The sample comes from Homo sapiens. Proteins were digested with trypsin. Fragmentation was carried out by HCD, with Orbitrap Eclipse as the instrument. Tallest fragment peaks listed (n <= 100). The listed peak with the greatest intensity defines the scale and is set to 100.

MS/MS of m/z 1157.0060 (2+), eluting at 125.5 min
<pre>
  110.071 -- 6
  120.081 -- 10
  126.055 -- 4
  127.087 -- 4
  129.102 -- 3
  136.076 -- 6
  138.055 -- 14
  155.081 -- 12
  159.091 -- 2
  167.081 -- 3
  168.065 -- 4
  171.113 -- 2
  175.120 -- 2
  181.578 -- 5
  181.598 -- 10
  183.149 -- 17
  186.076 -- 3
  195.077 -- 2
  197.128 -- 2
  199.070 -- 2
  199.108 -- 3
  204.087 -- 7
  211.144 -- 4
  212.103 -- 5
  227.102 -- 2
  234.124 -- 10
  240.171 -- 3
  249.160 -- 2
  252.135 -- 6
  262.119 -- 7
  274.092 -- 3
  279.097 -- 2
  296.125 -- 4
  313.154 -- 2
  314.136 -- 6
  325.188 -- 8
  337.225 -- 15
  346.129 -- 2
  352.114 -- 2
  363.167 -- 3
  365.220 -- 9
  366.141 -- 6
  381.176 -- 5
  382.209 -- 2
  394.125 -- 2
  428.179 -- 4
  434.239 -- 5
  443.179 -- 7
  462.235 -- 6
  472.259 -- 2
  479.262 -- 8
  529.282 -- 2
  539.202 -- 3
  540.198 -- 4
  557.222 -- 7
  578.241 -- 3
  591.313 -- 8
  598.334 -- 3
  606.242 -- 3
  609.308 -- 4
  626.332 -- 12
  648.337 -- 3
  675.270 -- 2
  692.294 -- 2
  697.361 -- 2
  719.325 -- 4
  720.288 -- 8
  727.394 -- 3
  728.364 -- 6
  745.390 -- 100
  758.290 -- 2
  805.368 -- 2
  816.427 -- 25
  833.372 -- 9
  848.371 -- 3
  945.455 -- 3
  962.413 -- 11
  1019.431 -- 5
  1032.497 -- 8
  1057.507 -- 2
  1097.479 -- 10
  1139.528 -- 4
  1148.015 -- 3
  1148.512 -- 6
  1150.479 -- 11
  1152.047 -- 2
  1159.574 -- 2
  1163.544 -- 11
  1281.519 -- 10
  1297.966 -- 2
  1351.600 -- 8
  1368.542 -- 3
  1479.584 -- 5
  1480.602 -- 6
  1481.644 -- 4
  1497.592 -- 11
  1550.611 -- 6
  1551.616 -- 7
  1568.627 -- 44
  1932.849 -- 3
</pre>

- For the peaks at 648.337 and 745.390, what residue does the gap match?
  gap=97.053; residue=proline (P); residue mass=97.053

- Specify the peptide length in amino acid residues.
  21 amino acid residues.

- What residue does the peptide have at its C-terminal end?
  Threonine (T)

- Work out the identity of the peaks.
  745.390: y7, 1568.627: b14, 816.427: y8, 183.149: internal PI-CO, 626.332: internal PGPINF, 155.081: internal PG, 1497.592: b13, 1150.479: b10, 962.413: b8, 1163.544: y11, 1281.519: b11, 120.081: Imm-F, 234.124: internal NF-CO, 833.372: b7, 365.220: internal PGPI, 591.313: y5, 1351.600: y13, 720.288: b6, 479.262: internal PGPIN, 325.188: internal PIN, 1032.497: y10, 262.119: internal NF, 557.222: b5, 1551.616: b14-NH3, 443.179: internal PTDE, 1550.611: b14-H2O, 252.135: internal PGP, 314.136: internal PTD, 1148.512: prec-NH3++, 136.076: Imm-Y, 728.364: y7-NH3, 1019.431: b9, 1479.584: b13-H2O, 212.103: b2, 381.176: y3, 428.179: b4, 540.198: b5-NH3, 296.125: b3-NH3, 127.087: internal PG-CO, 211.144: internal PI, 719.325: internal PTDEYL, 1148.015: prec-H2O++, 363.167: y3-H2O, 1368.542: b12, 1932.849: b18, 199.108: internal PT, 606.242: internal PTDEY, 648.337: y6, 472.259: internal PINF, 346.129: internal TDE, 382.209: internal GPIN, 313.154: b3, 692.294: a6, 195.077: b2-NH3, 171.113: internal PT-CO

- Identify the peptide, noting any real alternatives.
  NPTDEYLEGMMSEAPGPINFT [99%]